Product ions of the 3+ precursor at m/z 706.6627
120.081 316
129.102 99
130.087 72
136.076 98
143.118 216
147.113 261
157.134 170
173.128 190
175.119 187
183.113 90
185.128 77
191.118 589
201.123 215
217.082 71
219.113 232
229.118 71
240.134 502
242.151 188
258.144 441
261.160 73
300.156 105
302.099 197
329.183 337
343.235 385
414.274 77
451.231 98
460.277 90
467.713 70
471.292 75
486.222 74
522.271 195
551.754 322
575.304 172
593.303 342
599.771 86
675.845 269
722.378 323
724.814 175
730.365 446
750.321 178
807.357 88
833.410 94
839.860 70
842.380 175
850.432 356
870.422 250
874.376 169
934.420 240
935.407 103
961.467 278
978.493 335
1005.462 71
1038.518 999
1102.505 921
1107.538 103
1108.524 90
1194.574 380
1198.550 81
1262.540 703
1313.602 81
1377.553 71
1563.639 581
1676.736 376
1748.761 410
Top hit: LSGIALDADC[Carbamidomethyl]PAGM[Oxidation]HAAFER, 0.99
Modified residues: carbamidomethylation on C10 and oxidation on M14
Formula: C89H140N26O30S2
Theoretical neutral mass: 2116.9670 Da
Error: -0.3 ppm
Matched intensity: 68%
Bond coverage: 16 of 19
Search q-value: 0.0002
Order not fixed by the main ion series: L1-S2, G13-M14, F18-E19
Matched peaks: 1038.518 = y10-CH4SO+; 1102.505 = y10+; 1262.540 = y11+; 191.118 = internal AF-CO; 1563.639 = y14+; 240.134 = b3-H2O+; 730.365 = y6+; 258.144 = b3+; 1676.736 = y15+; 593.303 = y5+; 329.183 = internal SGIA; 551.754 = y10++; 120.081 = imm F; 870.422 = y8-CH4SO+; 934.420 = y8+; 219.113 = internal AF; 201.123 = b2+; 302.099 = internal DAD; 522.271 = y4+; 173.128 = a2+; 242.151 = internal GIA; 175.119 = y1+; 724.814 = y13++; 842.380 = y16-CH4SO++; 575.304 = y5-H2O+; 157.134 = internal IA-CO; 874.376 = y16++; 300.156 = internal ALD; 451.231 = y3+; 183.113 = b2-H2O+; 185.128 = internal IA; 1377.553 = y12+; 1005.462 = y9+; 229.118 = internal LD; 467.713 = y8++

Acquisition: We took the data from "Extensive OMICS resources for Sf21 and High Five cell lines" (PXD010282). Species listed for the study: Spodoptera frugiperda and Trichoplusia ni. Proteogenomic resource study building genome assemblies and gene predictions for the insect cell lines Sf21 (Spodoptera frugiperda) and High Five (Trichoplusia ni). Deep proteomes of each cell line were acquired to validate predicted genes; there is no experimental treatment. The sample: strain: High Five; material: cells; extract: tryptic peptides, high pH reversed-phase prefractionated; method: MaxQuant Andromeda peak list, HCD FTMS. Enzyme used for proteolysis: trypsin. Fragment m/z values are singly charged equivalents where a charge could be assigned, and as recorded otherwise.